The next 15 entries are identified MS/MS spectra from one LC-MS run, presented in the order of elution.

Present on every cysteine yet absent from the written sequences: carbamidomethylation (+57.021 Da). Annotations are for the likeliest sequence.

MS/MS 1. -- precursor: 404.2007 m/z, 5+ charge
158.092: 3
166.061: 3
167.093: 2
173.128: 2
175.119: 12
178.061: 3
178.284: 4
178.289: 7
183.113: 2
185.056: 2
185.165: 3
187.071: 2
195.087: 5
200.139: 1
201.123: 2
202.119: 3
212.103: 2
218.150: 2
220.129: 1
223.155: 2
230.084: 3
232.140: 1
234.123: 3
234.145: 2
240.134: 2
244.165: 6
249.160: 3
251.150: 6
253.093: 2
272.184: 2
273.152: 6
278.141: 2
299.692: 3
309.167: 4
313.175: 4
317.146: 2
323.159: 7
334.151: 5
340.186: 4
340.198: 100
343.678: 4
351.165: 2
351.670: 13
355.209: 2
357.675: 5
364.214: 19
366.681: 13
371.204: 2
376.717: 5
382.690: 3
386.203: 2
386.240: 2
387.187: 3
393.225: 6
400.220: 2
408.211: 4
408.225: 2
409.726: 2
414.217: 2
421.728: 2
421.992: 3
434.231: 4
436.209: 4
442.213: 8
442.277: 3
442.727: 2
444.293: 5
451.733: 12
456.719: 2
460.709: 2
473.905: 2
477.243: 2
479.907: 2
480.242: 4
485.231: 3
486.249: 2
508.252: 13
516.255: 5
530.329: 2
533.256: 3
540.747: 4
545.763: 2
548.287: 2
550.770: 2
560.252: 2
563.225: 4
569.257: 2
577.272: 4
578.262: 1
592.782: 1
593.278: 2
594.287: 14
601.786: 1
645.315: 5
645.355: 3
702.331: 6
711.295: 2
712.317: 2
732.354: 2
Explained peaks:
175.119,y1
393.225,y3
508.252,y4
702.331,y6
351.670,y6++
408.211,y7++
371.204,b3
645.315,b5
732.354,b6
366.681,b6++
451.733,b8++
516.255,b9++
601.786,b11++
158.092,y1-NH3
456.719,y8-NH3++
485.231,y9-NH3++
578.262,y11-NH3++
357.675,b6-H2O++
414.217,b7-H2O++
442.727,b8-H2O++
592.782,b11-H2O++
593.278,b11-NH3++
387.187,internal-SLGE
First choice: VDRHHSLGEGNIGHDAFR - 99%
Protein's organism: Escherichia coli

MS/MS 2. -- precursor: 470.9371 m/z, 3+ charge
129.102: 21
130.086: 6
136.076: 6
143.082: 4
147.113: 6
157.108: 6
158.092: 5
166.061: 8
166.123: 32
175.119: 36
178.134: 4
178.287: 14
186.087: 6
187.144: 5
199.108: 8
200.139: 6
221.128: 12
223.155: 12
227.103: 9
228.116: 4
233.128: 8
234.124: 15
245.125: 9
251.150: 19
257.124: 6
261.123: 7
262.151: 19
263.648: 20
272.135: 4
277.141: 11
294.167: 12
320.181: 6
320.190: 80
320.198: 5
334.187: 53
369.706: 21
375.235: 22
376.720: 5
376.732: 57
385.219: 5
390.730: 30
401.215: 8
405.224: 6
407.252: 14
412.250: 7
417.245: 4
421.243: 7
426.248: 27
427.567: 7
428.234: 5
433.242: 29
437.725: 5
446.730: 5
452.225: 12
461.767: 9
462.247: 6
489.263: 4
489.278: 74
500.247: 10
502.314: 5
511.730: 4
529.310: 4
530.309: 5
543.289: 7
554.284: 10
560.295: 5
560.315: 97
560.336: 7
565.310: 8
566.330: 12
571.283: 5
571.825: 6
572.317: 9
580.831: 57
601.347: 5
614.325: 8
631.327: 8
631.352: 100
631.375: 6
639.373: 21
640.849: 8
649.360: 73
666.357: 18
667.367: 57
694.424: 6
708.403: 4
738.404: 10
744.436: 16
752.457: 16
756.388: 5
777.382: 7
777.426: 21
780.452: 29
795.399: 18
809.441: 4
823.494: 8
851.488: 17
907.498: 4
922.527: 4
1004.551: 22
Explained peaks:
175.119,y1
262.151,y2
375.235,y3
489.278,y4
560.315,y5
631.352,y6
744.436,y7
907.498,y8
1004.551,y9
580.831,y10++
649.360,y11++
433.242,y11+++
251.150,b2
407.252,b3
667.367,b5
334.187,b5++
780.452,b6
390.730,b6++
851.488,b7
426.248,b7++
922.527,b8
461.767,b8++
157.108,y1-H2O
158.092,y1-NH3
245.125,y2-NH3
543.289,y5-NH3
614.325,y6-NH3
571.825,y10-H2O++
572.317,y10-NH3++
640.849,y11-NH3++
417.245,b7-H2O++
566.330,b10-H2O++
223.155,a2
639.373,a5
752.457,a6
823.494,a7
143.082,internal-AA
186.087,internal-AN
233.128,internal-PY-CO
257.124,internal-AAN
261.123,internal-PY
294.167,internal-HR
530.309,internal-RPYL
554.284,internal-HRPY
136.076,Imm-Y
First choice: LHRPYLAANLSR - 99%
Protein's organism: Escherichia coli

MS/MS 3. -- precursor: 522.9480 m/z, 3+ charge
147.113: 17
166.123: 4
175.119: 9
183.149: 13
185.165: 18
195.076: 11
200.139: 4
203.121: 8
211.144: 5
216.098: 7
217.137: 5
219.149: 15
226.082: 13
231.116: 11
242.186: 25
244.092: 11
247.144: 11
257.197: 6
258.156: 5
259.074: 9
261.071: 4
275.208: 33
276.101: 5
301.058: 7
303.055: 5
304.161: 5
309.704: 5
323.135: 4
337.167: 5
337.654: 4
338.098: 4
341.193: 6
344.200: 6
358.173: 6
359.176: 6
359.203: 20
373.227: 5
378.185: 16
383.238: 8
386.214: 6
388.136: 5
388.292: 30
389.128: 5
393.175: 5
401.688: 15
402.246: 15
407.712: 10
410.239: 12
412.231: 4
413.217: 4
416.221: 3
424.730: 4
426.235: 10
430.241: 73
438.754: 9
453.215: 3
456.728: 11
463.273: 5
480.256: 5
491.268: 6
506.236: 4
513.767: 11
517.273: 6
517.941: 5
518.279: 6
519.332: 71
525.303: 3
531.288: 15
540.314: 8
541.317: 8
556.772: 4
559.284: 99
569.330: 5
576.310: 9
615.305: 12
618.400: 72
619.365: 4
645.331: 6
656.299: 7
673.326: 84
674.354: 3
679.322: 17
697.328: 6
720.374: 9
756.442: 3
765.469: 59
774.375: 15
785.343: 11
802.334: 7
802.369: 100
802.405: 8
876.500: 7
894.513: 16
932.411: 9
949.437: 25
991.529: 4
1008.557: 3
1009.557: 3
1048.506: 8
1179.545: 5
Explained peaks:
147.113,y1
275.208,y2
388.292,y3
519.332,y4
618.400,y5
309.704,y5++
765.469,y6
383.238,y6++
894.513,y7
1008.557,y8
258.156,b2
359.203,b3
430.241,b4
559.284,b5
673.326,b6
337.167,b6++
802.369,b7
401.688,b7++
949.437,b8
1048.506,b9
1179.545,b10
257.197,y2-H2O
876.500,y7-H2O
438.754,y7-H2O++
991.529,y8-NH3
341.193,b3-H2O
412.231,b4-H2O
413.217,b4-NH3
656.299,b6-NH3
785.343,b7-NH3
393.175,b7-NH3++
932.411,b8-NH3
402.246,a4
531.288,a5
645.331,a6
774.375,a7
517.273,precursor-NH3+++
203.121,internal-VM-CO
216.098,internal-EN-CO
219.149,internal-FV-CO
226.082,internal-EN-H2O
231.116,internal-VM
242.186,internal-LK
244.092,internal-EN
247.144,internal-FV
344.200,internal-VML
373.227,internal-MLK
378.185,internal-FVM
491.268,internal-FVML
1009.557,y8 isotope
First choice: RTTAENEFVMLKK - 99%
Protein's organism: Homo sapiens

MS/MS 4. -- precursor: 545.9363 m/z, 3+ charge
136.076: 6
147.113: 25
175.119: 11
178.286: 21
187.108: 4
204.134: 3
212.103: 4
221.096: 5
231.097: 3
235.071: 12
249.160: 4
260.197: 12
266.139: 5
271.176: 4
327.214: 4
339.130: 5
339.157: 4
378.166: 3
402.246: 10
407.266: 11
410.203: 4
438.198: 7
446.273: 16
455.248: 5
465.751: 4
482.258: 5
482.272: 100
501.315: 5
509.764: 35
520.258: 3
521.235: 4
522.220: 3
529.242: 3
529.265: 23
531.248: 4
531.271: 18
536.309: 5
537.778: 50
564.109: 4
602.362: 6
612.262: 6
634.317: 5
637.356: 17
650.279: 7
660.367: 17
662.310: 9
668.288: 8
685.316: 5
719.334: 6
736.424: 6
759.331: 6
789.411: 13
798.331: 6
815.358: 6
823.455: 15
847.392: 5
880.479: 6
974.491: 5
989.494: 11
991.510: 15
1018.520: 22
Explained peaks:
175.119,y1
446.273,y4
660.367,y6
789.411,y7
974.491,y9
327.214,b3
531.271,b5
266.139,b5++
662.310,b6
719.334,b7
847.392,b8
271.176,y2-NH3
634.317,a6
First choice: RVAM[Oxidation]GMGQEDVSALR - 98%
Protein's organism: Escherichia coli

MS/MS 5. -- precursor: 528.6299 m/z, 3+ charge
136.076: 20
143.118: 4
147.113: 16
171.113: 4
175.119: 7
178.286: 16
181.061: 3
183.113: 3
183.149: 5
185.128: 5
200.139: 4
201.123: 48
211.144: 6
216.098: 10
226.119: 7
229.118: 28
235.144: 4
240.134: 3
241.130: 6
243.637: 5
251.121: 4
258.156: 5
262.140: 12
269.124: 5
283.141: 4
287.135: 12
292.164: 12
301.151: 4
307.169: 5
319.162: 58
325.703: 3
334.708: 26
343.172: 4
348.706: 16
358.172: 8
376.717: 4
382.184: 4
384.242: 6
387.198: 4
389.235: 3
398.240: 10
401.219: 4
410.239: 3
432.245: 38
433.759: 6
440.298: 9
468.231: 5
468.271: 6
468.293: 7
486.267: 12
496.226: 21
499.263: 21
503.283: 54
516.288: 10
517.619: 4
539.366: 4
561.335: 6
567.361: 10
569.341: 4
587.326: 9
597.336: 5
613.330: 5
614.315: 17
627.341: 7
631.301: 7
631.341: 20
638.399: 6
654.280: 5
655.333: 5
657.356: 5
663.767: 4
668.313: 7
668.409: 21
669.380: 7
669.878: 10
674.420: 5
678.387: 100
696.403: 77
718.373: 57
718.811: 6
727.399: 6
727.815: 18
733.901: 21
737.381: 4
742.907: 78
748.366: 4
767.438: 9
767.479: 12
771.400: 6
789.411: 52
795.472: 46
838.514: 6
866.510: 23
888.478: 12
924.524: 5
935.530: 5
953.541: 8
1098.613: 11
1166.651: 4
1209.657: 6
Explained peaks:
147.113,y1
262.140,y2
319.162,y3
432.245,y4
503.283,y5
631.341,y6
718.373,y7
789.411,y8
888.478,y9
1098.613,y11
678.387,y13++
742.907,y14++
229.118,b2
486.267,b4
243.637,b4++
292.164,b5++
696.403,b6
348.706,b6++
795.472,b7
398.240,b7++
866.510,b8
433.759,b8++
953.541,b9
301.151,y3-H2O
613.330,y6-H2O
614.315,y6-NH3
307.169,y6-H2O++
771.400,y8-H2O
669.380,y13-H2O++
669.878,y13-NH3++
733.901,y14-H2O++
389.235,b7-H2O++
935.530,b9-H2O
468.271,b9-H2O++
201.123,a2
668.409,a6
767.479,a7
838.514,a8
143.118,internal-VA-CO
171.113,internal-VA
183.149,internal-PI-CO
185.128,internal-AI
211.144,internal-PI
216.098,internal-SQ
258.156,internal-TR
269.124,internal-ASQ-H2O
287.135,internal-ASQ
358.172,internal-ASQA
387.198,internal-ETR
468.293,internal-TRPI
First choice: VETRPIVASQAIGDK - 99%
Protein's organism: Escherichia coli

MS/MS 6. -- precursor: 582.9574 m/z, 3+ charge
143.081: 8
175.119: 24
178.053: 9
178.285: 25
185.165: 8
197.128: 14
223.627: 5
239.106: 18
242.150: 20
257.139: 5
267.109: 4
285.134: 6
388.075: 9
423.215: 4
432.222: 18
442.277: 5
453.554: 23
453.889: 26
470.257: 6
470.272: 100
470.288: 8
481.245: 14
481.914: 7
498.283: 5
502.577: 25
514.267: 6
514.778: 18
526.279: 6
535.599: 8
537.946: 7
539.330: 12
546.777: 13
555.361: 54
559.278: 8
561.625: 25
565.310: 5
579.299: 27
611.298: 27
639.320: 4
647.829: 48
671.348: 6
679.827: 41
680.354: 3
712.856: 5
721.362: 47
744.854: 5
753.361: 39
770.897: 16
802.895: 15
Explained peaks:
175.119,y1
223.627,y3++
546.777,y9++
611.298,y10++
679.827,y11++
753.361,y12++
502.577,y12+++
802.895,y13++
535.599,y13+++
559.278,y14+++
143.081,b2
242.150,b3
526.279,b5
671.348,y5-NH3
514.778,y9-CH4SO++
579.299,y10-CH4SO++
647.829,y11-CH4SO++
721.362,y12-CH4SO++
744.854,y12-NH3++
770.897,y13-CH4SO++
498.283,a5
561.625,precursor-CH4SO+++
First choice: AAVFHEGM[Oxidation]SIIERDR - 99%
Protein's organism: Escherichia coli

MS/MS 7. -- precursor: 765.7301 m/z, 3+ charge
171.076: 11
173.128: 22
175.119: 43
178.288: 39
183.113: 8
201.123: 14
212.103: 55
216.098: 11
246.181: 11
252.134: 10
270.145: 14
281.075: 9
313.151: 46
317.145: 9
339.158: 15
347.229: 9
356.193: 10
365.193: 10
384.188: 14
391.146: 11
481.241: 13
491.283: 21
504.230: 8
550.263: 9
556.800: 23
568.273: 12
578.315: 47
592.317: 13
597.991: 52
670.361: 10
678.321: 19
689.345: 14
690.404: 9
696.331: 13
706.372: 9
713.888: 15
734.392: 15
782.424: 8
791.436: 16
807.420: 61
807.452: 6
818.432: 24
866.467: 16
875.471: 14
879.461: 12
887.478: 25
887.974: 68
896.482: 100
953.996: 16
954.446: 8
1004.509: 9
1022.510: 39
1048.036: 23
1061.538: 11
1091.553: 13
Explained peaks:
175.119,y1
556.800,y9++
670.361,y11++
734.392,y12++
896.482,y15++
953.996,y16++
1048.036,y18++
1091.553,y19++
201.123,b2
504.230,b5
782.424,y13-NH3++
887.478,y15-H2O++
887.974,y15-NH3++
183.113,b2-H2O
270.145,b3-H2O
173.128,a2
356.193,internal-NLQ
391.146,internal-SSTD
First choice: LSSTDPNLQNIPVRNEEGRR - 90%
Protein's organism: Escherichia coli

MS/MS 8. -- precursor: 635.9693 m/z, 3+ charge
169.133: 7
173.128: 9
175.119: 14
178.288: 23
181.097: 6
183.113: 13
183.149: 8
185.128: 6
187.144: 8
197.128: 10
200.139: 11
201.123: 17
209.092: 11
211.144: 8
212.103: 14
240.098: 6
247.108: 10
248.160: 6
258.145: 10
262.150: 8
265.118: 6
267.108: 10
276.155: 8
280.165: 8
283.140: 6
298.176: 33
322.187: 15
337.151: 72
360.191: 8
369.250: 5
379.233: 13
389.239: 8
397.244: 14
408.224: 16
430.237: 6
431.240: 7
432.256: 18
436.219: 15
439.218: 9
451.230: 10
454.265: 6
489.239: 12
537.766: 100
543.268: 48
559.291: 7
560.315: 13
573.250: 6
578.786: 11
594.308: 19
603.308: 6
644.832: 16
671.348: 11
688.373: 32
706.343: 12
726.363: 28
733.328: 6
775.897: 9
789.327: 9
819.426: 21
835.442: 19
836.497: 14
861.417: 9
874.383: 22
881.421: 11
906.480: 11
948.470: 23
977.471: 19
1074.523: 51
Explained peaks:
175.119,y1
262.150,y2
432.256,y4
560.315,y5
688.373,y6
835.442,y7
906.480,y8
559.291,y10++
573.250,b5
789.327,b7
671.348,y6-NH3
First choice: VSEQESEPNAFQQGISR - 90%
Protein's organism: Escherichia coli

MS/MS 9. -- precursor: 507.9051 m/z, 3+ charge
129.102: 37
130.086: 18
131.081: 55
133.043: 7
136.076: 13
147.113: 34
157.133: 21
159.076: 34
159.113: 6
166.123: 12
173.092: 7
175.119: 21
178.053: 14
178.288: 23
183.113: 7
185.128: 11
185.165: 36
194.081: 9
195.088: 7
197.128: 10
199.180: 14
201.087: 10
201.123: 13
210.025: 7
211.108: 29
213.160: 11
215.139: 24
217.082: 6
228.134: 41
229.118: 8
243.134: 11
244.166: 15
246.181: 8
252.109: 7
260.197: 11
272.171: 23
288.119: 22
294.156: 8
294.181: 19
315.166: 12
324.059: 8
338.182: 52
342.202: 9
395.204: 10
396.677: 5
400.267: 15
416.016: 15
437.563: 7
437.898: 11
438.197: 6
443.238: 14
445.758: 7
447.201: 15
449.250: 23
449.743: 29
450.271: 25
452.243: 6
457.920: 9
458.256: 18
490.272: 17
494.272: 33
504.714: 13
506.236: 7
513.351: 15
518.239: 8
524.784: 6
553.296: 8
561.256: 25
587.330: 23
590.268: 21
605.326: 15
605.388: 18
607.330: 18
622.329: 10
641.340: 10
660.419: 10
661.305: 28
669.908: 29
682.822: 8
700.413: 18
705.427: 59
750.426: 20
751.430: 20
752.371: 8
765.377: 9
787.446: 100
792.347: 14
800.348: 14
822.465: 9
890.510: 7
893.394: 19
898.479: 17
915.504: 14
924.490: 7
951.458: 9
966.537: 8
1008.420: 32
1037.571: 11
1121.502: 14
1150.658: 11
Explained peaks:
175.119,y1
338.182,y2
590.268,y4
661.305,y5
792.347,y6
396.677,y6++
893.394,y7
447.201,y7++
1008.420,y8
504.714,y8++
1121.502,y9
561.256,y9++
159.076,b2
288.119,b3
438.197,y7-H2O++
131.081,a2
342.202,internal-LLD
136.076,Imm-Y
First choice: SAELLDTMAHDYR - 99%
Protein's organism: Escherichia coli

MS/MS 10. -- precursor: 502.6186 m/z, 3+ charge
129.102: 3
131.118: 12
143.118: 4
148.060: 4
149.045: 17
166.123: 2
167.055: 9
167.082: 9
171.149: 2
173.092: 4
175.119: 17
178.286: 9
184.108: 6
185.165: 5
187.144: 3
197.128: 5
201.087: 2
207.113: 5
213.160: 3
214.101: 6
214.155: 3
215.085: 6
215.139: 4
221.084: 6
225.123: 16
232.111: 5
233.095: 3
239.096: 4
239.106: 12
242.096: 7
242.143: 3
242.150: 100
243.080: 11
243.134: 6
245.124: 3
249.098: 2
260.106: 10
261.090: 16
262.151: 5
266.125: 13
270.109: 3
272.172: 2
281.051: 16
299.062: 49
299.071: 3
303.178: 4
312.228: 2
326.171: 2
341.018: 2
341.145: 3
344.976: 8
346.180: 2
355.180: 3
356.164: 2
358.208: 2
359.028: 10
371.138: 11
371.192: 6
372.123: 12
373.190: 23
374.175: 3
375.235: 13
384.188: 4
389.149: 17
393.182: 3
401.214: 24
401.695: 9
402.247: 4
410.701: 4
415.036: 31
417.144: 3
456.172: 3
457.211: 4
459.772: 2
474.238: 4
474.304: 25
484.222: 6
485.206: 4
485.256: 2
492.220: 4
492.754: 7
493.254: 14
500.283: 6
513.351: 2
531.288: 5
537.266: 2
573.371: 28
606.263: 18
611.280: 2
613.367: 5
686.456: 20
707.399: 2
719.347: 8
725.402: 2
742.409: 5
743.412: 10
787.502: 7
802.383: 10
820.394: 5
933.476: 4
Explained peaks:
175.119,y1
262.151,y2
375.235,y3
474.304,y4
573.371,y5
686.456,y6
787.502,y7
266.125,b2
492.220,b4
606.263,b5
719.347,b6
820.394,b7
410.701,b7++
933.476,b8
245.124,y2-NH3
358.208,y3-NH3
249.098,b2-NH3
802.383,b7-H2O
401.695,b7-H2O++
312.228,internal-LVV
341.145,internal-PEN
First choice: HQPENLTLVVLSR - 99%
Protein's organism: Escherichia coli

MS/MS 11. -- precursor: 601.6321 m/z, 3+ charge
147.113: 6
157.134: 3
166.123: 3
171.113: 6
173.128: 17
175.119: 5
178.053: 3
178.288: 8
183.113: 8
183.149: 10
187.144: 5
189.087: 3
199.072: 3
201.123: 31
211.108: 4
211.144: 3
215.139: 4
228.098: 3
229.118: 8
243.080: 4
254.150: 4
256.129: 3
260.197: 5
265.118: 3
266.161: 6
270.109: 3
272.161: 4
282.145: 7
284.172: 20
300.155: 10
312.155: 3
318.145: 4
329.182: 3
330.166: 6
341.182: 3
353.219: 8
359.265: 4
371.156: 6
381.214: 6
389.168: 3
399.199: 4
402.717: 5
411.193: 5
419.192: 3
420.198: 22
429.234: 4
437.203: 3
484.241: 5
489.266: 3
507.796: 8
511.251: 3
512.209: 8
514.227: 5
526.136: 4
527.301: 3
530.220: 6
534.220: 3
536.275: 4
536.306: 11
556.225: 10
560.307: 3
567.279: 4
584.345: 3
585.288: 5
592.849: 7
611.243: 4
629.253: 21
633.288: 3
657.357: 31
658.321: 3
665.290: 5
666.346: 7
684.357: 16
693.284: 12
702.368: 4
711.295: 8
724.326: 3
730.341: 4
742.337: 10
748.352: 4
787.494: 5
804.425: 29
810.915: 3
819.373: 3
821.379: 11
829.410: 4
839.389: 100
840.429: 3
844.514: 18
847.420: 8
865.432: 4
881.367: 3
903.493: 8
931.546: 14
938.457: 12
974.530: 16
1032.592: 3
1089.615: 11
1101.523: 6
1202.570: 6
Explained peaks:
147.113,y1
284.172,y2
399.199,y3
514.227,y4
629.253,y5
742.337,y6
839.389,y7
420.198,y7++
938.457,y8
1101.523,y9
1202.570,y10
201.123,b2
429.234,b4
702.368,b7
865.432,b8
266.161,y2-H2O
611.243,y5-H2O
724.326,y6-H2O
821.379,y7-H2O
411.193,y7-H2O++
183.113,b2-H2O
684.357,b7-H2O
847.420,b8-H2O
173.128,a2
183.149,internal-PI-CO
187.144,internal-TL-CO
211.144,internal-PI
215.139,internal-TL
229.118,internal-LD
265.118,internal-TY
312.155,internal-TLD-H2O
330.166,internal-TLD
389.168,internal-DTAT
437.203,internal-TATY
556.225,internal-PIDDD
693.284,internal-PIDDDH
First choice: VTLDTATYVPIDDDHK - 99%
Protein's organism: Escherichia coli

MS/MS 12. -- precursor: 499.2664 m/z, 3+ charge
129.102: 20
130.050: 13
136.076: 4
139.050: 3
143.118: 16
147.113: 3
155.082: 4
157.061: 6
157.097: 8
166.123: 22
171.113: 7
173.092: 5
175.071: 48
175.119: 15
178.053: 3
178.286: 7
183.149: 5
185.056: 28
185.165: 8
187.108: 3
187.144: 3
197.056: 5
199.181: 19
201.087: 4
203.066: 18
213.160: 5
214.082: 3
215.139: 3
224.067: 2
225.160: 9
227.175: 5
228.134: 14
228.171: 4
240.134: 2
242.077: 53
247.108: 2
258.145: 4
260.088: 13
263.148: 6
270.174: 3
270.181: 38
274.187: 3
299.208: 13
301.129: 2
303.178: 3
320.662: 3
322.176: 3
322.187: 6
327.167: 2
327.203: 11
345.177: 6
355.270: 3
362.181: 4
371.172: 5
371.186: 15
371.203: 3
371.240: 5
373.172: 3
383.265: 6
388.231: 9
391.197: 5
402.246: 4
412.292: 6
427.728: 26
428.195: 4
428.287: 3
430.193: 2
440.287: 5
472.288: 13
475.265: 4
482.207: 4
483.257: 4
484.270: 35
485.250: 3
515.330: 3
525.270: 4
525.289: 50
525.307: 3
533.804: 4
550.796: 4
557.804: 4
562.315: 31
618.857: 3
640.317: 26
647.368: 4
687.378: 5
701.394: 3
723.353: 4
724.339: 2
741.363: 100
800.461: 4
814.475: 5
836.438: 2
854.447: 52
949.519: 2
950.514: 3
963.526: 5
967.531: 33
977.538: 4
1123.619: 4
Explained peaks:
175.119,y1
274.187,y2
388.231,y3
525.289,y4
263.148,y4++
640.317,y5
320.662,y5++
741.363,y6
371.186,y6++
854.447,y7
427.728,y7++
967.531,y8
484.270,y8++
533.804,y9++
1123.619,y10
562.315,y10++
618.857,y11++
647.368,y12++
203.066,b2
260.088,b3
373.172,b4
430.193,b5
371.203,y3-NH3
723.353,y6-H2O
724.339,y6-NH3
362.181,y6-H2O++
836.438,y7-H2O
949.519,y8-H2O
950.514,y8-NH3
475.265,y8-H2O++
185.056,b2-H2O
242.077,b3-H2O
175.071,a2
345.177,a4
129.102,internal-GV-CO
143.118,internal-GL-CO
157.097,internal-GV
171.113,internal-GL
185.165,internal-VL-CO
187.144,internal-IT-CO
199.181,internal-LI-CO
213.160,internal-VL
215.139,internal-IT
227.175,internal-LI
228.134,internal-GLG
240.134,internal-SGL-H2O
258.145,internal-SGL
270.181,internal-LGV
327.203,internal-GLGV
383.265,internal-LGVL
First choice: DSGLGVLITDHNVR - 99%
Protein's organism: Escherichia coli

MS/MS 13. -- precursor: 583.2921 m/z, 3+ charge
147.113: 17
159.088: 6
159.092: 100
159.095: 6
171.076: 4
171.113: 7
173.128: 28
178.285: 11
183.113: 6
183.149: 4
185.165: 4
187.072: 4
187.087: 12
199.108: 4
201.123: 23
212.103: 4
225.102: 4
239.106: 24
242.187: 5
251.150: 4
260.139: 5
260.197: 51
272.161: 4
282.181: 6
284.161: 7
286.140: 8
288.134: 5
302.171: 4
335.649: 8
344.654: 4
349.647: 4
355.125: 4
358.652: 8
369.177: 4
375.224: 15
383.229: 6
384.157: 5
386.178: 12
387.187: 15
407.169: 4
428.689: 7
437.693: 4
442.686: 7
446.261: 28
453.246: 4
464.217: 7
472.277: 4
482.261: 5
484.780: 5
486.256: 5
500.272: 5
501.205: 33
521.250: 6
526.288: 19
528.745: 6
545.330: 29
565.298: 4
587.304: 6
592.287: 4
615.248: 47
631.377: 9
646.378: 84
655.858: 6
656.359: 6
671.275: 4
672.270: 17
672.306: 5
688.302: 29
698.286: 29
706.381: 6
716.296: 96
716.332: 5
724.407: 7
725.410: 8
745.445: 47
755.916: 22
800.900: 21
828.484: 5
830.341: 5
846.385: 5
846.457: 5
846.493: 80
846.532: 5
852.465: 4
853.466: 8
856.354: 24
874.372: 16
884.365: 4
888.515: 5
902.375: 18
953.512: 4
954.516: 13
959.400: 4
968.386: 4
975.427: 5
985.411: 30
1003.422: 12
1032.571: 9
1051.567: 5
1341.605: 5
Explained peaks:
147.113,y1
260.197,y2
375.224,y3
446.261,y4
545.330,y5
646.378,y6
745.445,y7
846.493,y8
1032.571,y9
386.178,b3
501.205,b4
615.248,b5
716.296,b6
358.652,b6++
902.375,b7
1003.422,b8
242.187,y2-H2O
828.484,y8-H2O
698.286,b6-H2O
349.647,b6-H2O++
884.365,b7-H2O
442.686,b7-H2O++
985.411,b8-H2O
688.302,a6
975.427,a8
171.113,internal-VA
173.128,internal-TV-CO
183.113,internal-TV-H2O
187.072,internal-AD
201.123,internal-TV
260.139,internal-TW-CO
272.161,internal-TVA
284.161,internal-TVT-H2O
286.140,internal-VAD
288.134,internal-TW
302.171,internal-TVT
387.187,internal-TVAD
159.092,Imm-W
First choice: RNDDNTWTVTVADLK - 99%
Protein's organism: Escherichia coli

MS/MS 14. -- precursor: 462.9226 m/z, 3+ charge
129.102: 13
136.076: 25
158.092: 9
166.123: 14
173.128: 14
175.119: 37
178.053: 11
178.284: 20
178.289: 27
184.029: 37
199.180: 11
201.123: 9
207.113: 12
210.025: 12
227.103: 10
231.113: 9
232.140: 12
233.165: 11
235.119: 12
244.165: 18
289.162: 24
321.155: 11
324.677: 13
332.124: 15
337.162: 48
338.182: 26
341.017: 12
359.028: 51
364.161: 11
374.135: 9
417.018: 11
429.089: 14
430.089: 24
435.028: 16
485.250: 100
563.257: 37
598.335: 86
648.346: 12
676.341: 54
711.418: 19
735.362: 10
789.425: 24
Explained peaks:
175.119,y1
338.182,y2
485.250,y3
598.335,y4
711.418,y5
337.162,b3
563.257,b5
676.341,b6
789.425,b7
158.092,y1-NH3
321.155,y2-NH3
648.346,a6
227.103,internal-PE
235.119,internal-HP
364.161,internal-HPE
136.076,Imm-Y
First choice: AQHPEILLFYR - 99%
Protein's organism: Escherichia coli

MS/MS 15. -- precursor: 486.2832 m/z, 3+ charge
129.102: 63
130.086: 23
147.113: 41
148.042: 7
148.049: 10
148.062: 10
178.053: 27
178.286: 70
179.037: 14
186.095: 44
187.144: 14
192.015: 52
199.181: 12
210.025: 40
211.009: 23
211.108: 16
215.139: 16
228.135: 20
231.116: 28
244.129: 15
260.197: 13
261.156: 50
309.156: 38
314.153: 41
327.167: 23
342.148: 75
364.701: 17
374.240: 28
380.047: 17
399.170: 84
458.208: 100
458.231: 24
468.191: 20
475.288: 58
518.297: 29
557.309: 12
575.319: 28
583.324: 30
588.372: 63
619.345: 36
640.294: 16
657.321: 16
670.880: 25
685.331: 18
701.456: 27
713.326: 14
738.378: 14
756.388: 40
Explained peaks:
147.113,y1
261.156,y2
374.240,y3
475.288,y4
588.372,y5
701.456,y6
228.135,b2
657.321,b6
756.388,b7
129.102,y1-H2O
130.086,y1-NH3
244.129,y2-NH3
670.880,y12-NH3++
211.108,b2-NH3
640.294,b6-NH3
738.378,b7-H2O
First choice: VQGKDEVILTLNK - 99%
Protein's organism: Escherichia coli

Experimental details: Source species: Escherichia coli. Sample conditions: run type: fraction series; strain: K12; material: affinity pull-down eluate from cell lysate; genotype: SPA-tagged rpoB; treatment: anti-FLAG pull-down, bait RpoB; extract: sulfo-SDA crosslinked tryptic peptides, peptide size exclusion fraction; fraction: SEC fraction 10. Enzyme: trypsin. Mass spectrometer used: Orbitrap Fusion Lumos.